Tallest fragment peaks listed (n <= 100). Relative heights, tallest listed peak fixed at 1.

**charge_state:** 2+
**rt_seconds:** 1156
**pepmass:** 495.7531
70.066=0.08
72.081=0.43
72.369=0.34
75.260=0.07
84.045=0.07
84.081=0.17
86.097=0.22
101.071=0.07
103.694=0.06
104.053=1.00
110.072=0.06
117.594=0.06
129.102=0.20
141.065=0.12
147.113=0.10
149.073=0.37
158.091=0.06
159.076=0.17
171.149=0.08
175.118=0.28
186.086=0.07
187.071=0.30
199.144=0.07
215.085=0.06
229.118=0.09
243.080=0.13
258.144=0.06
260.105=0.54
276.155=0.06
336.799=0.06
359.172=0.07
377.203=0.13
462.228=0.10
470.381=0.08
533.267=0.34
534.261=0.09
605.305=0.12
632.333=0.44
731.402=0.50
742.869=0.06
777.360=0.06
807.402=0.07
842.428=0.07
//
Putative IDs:
1. MQVVATGER - confident
PTMs: none
Calculated monoisotopic mass: 989.4964 Da
Matched intensity: 64%
Backbone bonds with an ion: 5 of 8
Protein: Metallo-beta-lactamase domain-containing protein (NITMOv2_4524, A0A0K2GIW5)
Location: 511-519
Residues the ladder does not order: M1-Q2, T6-E8
Assigned peaks: 104.053 immonium M, 260.105 b2, 731.402 y7, 632.333 y6, 72.081 immonium V, 533.267 y5, 187.071 internal GE, 175.118 y1, 159.076 internal TG, 243.080 b2-NH3, 141.065 internal TG-H2O, 462.228 y4, 171.149 internal VV-CO, 842.428 y8-NH3, 199.144 internal VV, 359.172 b3, 101.071 immonium Q, 84.045 immonium E-H2O, 158.091 y1-NH3

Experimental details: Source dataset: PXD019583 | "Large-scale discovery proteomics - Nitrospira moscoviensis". The sample material stems from Nitrospira moscoviensis. Sample conditions: run type: fraction series; strain: M-1; genome: NZ_CP011801.1; material: cells; medium: NOB mineral salts medium with nitrite; setting: membrane bioreactor, steady state; extract: soluble protein fraction, high pH reversed-phase fractionated; fraction: high pH fraction 8. Enzymatic digestion was performed using trypsin. The spectra were recorded on Q Exactive.